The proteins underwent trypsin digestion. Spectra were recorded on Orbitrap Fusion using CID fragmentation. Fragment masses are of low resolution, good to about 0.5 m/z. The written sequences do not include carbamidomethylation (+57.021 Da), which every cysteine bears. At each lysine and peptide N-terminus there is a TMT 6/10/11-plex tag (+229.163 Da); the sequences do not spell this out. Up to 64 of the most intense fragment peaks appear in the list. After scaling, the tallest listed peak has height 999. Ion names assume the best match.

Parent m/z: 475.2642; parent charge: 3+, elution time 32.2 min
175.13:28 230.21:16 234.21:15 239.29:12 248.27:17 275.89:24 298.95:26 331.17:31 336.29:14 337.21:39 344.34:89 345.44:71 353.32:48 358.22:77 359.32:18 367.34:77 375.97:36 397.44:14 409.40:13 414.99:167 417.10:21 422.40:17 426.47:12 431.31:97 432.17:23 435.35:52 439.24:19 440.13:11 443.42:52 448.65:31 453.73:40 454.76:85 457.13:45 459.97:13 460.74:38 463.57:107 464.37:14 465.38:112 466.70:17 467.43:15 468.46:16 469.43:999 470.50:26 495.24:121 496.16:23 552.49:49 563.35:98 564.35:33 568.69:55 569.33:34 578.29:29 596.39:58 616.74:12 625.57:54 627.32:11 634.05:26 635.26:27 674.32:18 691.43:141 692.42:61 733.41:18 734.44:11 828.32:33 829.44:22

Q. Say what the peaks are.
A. 175.13 = y1, 358.22 = b1, 359.32 = b1 13C, 367.34 = b4 2+, 414.99 = y6 2+, 431.31 = b5 2+, 435.35 = y3, 465.38 = y7 2+, 469.43 = precursor-H2O 3+, 495.24 = b2 or b6 2+, 563.35 = y4, 564.35 = y4 13C, 596.39 = b3, 691.43 = y5, 692.42 = y5 13C, 733.41 = b4, 734.44 = b4 13C

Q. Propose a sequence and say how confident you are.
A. QHTHQQFLR
Probability correct: 0.99
Other contenders: none

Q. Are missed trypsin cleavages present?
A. No, none.

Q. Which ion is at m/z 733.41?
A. The peak at m/z 733.41 is b4: the first 4 residues (QHTH), charge 1+.